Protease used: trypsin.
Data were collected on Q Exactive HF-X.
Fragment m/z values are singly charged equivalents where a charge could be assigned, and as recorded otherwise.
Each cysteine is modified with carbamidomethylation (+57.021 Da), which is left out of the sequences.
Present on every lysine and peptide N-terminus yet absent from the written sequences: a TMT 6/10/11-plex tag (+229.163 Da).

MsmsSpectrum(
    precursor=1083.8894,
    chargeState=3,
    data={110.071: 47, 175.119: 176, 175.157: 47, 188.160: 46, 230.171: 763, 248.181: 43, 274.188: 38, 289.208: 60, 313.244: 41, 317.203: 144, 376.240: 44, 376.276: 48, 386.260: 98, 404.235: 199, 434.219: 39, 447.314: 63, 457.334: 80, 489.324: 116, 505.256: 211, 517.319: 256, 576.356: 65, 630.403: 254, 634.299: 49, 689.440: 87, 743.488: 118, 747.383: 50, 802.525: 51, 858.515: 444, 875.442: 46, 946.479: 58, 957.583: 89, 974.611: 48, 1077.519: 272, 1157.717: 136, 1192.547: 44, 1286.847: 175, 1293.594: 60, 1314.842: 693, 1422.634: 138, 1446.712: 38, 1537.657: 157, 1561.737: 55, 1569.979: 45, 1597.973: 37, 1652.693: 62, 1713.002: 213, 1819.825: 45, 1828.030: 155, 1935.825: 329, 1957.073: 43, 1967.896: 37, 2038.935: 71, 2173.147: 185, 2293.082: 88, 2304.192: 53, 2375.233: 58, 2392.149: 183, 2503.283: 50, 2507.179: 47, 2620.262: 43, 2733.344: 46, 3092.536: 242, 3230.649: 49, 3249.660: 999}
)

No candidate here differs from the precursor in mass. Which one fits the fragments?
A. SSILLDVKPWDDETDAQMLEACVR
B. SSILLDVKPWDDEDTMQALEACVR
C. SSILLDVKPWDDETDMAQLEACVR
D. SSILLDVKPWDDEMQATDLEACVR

Best fit: C
Matched ions (b and y): 32 for A, 33 for B, 36 for C and 29 for D.

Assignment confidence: 99%
Interpreted peaks: 175.119 = y1, 274.188 = y2, 434.219 = y3, 505.256 = y4, 634.299 = y5, 747.383 = y6, 875.442 = y7, 946.479 = y8, 1077.519 = y9, 1192.547 = y10, 1293.594 = y11, 1422.634 = y12, 1537.657 = y13, 1652.693 = y14, 1935.825 = y16, 2293.082 = y17, 2392.149 = y18, 2507.179 = y19, 2620.262 = y20, 2733.344 = y21, 317.203 = b1, 404.235 = b2, 517.319 = b3, 630.403 = b4, 743.488 = b5, 858.515 = b6, 957.583 = b7, 1314.842 = b8, 1597.973 = b10, 1713.002 = b11, 1828.030 = b12, 1957.073 = b13, 2173.147 = b15, 2304.192 = b16, 2375.233 = b17, 2503.283 = b18, 289.208 = a1, 376.240 = a2, 489.324 = a3, 1286.847 = a8, 1569.979 = a10, 3249.660 = prec, 457.334 = internal-VK, 230.171 = cleaved tag